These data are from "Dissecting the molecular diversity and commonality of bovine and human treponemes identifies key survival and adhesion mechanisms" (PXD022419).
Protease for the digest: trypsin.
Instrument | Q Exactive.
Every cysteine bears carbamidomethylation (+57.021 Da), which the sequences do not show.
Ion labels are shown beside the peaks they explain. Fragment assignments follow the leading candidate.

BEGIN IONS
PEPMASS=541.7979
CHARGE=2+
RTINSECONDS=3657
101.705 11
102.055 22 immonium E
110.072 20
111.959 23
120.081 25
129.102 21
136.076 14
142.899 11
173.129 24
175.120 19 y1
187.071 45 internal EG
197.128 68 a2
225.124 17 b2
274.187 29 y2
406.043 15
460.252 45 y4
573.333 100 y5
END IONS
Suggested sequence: [Gln->pyro-Glu]-QIEGVLGEVR
Estimated probability: 0.99
Monoisotopic mass: 1081.5768 Da; Precursor mass error: +4.1 ppm; Share of listed intensity explained: 68%; Cleavages seen: 5 of 9; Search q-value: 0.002; Measured neutral mass: 1081.581 Da; Order taken from the database: Q1-I2, E3-V5, G7-E8